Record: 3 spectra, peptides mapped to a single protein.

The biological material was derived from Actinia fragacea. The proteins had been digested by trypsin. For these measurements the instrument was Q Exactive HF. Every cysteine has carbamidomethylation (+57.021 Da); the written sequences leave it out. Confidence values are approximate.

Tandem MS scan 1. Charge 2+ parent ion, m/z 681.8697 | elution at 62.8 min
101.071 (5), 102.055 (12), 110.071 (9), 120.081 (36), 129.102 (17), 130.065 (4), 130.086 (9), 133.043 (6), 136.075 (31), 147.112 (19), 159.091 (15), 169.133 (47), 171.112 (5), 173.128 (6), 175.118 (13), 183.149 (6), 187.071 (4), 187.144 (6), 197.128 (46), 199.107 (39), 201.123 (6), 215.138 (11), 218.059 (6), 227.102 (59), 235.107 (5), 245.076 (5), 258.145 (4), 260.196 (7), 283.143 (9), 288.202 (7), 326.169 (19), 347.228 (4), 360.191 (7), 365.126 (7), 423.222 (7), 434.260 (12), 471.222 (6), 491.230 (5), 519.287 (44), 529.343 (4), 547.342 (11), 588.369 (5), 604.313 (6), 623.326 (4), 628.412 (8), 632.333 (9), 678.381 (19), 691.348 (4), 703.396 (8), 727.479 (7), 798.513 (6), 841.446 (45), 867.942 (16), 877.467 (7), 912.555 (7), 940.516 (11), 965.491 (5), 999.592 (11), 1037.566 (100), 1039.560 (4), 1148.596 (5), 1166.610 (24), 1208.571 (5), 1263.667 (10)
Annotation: 147.112 [y1 +K] | 260.196 [y2 +L] | 347.228 [y3 +S] | 434.260 [y4 +S] | 547.342 [y5 +I] | 678.381 [y6 +M] | 841.446 [y7 +Y] | 940.516 [y8 +V] | 1037.566 [y9 +P] | 519.287 [y9 2+] | 1166.610 [y10 +E] | 1263.667 [y11 +P] | 632.333 [y11 2+] | 197.128 [b2 +VP] | 326.169 [b3 +E] | 423.222 [b4 +P] | 129.102 [y1-H2O] | 130.086 [y1-NH3] | 1148.596 [y10-H2O] | 623.326 [y11-H2O 2+] | 169.133 [a2] | 173.128 [int. IS-CO] | 199.107 [int. PE-CO] | 201.123 [int. IS] | 227.102 [int. PE] | 360.191 [int. PVY] | 491.230 [int. PVYM] | 604.313 [int. PVYMI] | 691.348 [int. PVYMIS] | 102.055 [Imm-E] | 136.075 [Imm-Y]
Plausible peptides:
#1 VPEPVYMISSLK [99%]

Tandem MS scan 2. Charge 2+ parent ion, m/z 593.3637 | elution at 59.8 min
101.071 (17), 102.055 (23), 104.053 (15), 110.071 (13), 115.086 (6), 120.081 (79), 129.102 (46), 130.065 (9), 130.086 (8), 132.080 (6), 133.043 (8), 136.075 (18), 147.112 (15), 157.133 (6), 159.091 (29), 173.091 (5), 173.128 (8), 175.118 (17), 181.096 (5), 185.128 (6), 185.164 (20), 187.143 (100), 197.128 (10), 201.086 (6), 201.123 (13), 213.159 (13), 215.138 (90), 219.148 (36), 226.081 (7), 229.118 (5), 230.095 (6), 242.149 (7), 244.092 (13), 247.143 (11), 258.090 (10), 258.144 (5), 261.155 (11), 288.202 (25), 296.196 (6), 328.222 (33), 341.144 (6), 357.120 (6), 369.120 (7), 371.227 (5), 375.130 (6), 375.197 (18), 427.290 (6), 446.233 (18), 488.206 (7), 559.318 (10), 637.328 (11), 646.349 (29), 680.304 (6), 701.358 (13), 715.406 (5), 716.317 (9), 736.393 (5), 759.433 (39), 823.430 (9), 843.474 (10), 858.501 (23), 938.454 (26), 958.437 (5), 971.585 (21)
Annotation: 147.112 [y1 +K] | 261.155 [y2 +N] | 375.197 [y3 +N] | 446.233 [y4 +A] | 559.318 [y5 +L] | 646.349 [y6 +S] | 759.433 [y7 +L] | 858.501 [y8 +V] | 971.585 [y9 +L] | 215.138 [b2 +TL] | 328.222 [b3 +L] | 427.290 [b4 +V] | 129.102 [y1-H2O] | 130.086 [y1-NH3] | 197.128 [b2-H2O] | 187.143 [a2] | 157.133 [int. LA-CO] | 173.128 [int. LS-CO] | 185.128 [int. LA] | 185.164 [int. LV-CO] | 201.123 [int. LS] | 213.159 [int. LV]
Plausible peptides:
#1 TLLVLSLANNK [99%]

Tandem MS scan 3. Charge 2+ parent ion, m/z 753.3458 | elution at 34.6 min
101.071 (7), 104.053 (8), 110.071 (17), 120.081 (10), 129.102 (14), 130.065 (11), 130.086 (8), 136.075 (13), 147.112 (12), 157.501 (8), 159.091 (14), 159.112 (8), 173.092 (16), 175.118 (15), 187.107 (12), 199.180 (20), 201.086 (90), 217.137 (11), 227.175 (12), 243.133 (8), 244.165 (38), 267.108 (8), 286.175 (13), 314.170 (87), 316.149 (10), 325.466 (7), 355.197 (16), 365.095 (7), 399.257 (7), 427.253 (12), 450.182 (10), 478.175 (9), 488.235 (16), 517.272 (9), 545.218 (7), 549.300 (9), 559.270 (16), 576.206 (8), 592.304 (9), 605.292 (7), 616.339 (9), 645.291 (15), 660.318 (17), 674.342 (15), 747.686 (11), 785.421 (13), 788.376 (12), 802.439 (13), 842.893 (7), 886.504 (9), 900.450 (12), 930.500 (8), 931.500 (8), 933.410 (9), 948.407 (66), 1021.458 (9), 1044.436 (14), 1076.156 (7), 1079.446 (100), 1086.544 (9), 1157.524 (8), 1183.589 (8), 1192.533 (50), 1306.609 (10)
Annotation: 147.112 [y1 +K] | 244.165 [y2 +P] | 488.235 [y4 +DE] | 559.270 [y5 +A] | 660.318 [y6 +T] | 788.376 [y7 +Q] | 948.407 [y8 +C] | 1079.446 [y9 +M] | 1192.533 [y10 +I] | 201.086 [b2 +AE] | 314.170 [b3 +I] | 427.253 [b4 +I] | 129.102 [y1-H2O] | 130.086 [y1-NH3] | 355.197 [y3-H2O] | 173.092 [a2] | 286.175 [a3] | 399.257 [a4] | 199.180 [int. II-CO] | 227.175 [int. II] | 243.133 [int. EI] | 101.071 [Imm-Q] | 104.053 [Imm-M]
Plausible peptides:
#1 AEIIMCQTADEPK [90%]

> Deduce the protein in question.
Protein flightless-1 homolog (LOC116308690, A0A6P8J5N9, Actinia tenebrosa).

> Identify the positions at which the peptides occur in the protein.
TLLVLSLANNK (127-137), VPEPVYMISSLK (237-248), AEIIMCQTADEPK (703-715).

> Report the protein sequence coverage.
Residues covered: 36; residues in the protein: 1265; coverage: 3%.